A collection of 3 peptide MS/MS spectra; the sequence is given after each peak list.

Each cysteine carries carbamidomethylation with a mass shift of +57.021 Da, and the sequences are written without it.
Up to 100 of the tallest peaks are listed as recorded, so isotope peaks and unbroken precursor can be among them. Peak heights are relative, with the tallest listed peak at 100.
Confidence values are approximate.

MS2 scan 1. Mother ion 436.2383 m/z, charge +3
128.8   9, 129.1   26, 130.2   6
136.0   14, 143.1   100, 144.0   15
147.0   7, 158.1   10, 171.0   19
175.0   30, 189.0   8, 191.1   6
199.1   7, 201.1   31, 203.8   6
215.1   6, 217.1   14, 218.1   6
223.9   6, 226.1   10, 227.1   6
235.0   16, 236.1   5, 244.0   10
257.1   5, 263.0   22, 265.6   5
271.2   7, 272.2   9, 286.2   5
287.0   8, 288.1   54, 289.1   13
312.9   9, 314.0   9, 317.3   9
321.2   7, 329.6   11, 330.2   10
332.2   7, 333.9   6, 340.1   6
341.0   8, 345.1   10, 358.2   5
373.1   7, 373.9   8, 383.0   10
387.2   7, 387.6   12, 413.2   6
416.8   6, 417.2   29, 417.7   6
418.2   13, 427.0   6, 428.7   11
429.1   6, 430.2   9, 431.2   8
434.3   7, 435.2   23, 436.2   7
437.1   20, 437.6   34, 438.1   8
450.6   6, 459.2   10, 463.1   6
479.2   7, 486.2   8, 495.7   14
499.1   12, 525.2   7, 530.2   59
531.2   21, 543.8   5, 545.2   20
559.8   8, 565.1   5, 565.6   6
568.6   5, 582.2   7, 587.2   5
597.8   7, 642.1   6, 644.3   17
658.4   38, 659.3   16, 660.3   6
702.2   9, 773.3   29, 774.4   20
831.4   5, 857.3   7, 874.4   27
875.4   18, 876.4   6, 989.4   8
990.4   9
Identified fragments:
  175.0 y1 +R
  288.1 y2 +I
  417.2 y3 +E
  530.2 y4 +I
  265.6 y4²⁺
  658.4 y5 +K
  329.6 y5²⁺
  773.3 y6 +D
  387.6 y6²⁺
  874.4 y7 +T
  495.7 y8²⁺ +D
  171.0 b2 +GI
  158.1 y1-NH3
  143.1 a2
  430.2 prec-H2O³⁺
  531.2 y4 isotope
  659.3 y5 isotope
  875.4 y7 isotope
Likeliest peptide: GIFDTDKIEIR (confident, 99%)
Theoretical neutral mass: 1305.6929 Da
Bond coverage: 9 of 10
Order not fixed by the main ion series: G1-I2

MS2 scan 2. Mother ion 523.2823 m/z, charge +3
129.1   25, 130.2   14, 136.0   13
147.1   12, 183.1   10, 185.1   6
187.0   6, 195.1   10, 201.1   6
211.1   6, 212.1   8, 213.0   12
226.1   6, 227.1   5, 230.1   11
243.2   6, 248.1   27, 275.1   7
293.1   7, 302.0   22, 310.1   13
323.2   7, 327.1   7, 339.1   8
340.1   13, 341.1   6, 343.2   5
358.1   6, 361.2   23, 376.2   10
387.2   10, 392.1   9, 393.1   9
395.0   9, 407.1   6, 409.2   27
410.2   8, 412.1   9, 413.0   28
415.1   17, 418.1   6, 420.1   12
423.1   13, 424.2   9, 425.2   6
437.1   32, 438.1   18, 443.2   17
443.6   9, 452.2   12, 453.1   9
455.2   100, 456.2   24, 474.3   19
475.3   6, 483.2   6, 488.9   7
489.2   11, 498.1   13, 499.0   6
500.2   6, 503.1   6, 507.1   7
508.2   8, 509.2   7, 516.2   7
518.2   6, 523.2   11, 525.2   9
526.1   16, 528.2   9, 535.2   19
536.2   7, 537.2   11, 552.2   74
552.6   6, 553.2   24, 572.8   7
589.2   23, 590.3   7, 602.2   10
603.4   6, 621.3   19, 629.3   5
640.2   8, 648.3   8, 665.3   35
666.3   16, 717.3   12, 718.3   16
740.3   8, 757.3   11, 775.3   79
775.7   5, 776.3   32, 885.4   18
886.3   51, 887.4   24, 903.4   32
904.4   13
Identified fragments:
  147.1 y1 +K
  248.1 y2 +T
  361.2 y3 +L
  474.3 y4 +L
  589.2 y5 +D
  718.3 y6 +E
  775.3 y7 +G
  903.4 y8 +Q
  452.2 y8²⁺
  243.2 b2 +KN
  340.1 b3 +P
  455.2 b4 +D
  552.2 b5 +P
  665.3 b6 +L
  230.1 y2-H2O
  343.2 y3-H2O
  226.1 b2-NH3
  323.2 b3-NH3
  437.1 b4-H2O
  535.2 b5-NH3
  648.3 b6-NH3
  456.2 b4 isotope
  475.3 y4 isotope
  536.2 b5-NH3 isotope
  590.3 y5 isotope
  666.3 b6 isotope
  904.4 y8 isotope
Likeliest peptide: KNPDPLQGEDLLTK (confident, 99%)
Theoretical neutral mass: 1566.8253 Da
Bond coverage: 12 of 13
Order not fixed by the main ion series: K1-N2

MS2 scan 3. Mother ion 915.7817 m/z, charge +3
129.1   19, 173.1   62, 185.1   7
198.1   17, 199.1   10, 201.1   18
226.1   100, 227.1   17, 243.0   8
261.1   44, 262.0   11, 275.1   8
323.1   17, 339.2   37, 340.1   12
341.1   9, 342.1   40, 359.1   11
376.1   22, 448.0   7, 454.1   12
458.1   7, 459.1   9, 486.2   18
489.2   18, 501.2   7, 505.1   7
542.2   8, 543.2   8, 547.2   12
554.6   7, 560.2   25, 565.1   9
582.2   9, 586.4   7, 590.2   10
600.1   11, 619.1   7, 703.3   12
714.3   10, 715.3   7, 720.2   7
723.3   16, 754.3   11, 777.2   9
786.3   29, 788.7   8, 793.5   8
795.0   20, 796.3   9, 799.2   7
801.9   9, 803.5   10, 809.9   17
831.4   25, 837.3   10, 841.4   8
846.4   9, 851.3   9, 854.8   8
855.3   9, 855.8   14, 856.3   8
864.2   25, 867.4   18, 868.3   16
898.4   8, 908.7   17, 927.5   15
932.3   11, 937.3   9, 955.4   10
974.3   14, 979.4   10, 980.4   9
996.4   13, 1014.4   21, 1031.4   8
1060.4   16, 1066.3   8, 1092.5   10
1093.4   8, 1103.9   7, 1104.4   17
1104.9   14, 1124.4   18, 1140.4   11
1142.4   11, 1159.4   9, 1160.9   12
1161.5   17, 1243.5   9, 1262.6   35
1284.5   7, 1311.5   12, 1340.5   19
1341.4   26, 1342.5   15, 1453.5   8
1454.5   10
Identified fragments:
  261.1 y2 +NK
  376.1 y3 +D
  489.2 y4 +L
  560.2 y5 +A
  723.3 y6 +Y
  1066.3 y9 +DDI
  1340.5 y12 +GGC
  1453.5 y13 +I
  796.3 y14²⁺ +H
  1104.4 y19²⁺
  201.1 b2 +TV
  703.3 b12²⁺
  898.4 b16²⁺
  955.4 b17²⁺ +D
  1243.5 b22²⁺
  243.0 y2-H2O
  359.1 y3-NH3
  542.2 y5-H2O
  543.2 y5-NH3
  831.4 b15-H2O²⁺
  173.1 a2
Likeliest peptide: TVPQIFINNQHIGGCDDIYALDNK (confident, 99%)
Theoretical neutral mass: 2744.3228 Da
Bond coverage: 13 of 23
Order not fixed by the main ion series: T1-V2, P3-I5, F6-Q10, G13-C15, N23-K24

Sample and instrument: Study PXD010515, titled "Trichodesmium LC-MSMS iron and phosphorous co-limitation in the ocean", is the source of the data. The biological source of the sample is Trichodesmium erythraeum IMS101. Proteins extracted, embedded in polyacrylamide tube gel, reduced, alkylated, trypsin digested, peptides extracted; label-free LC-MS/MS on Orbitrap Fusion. Conditions of this sample: strain: IMS101. Protease: trypsin. The instrument used was Orbitrap Fusion. Expect fragment mass errors of up to 0.5 m/z.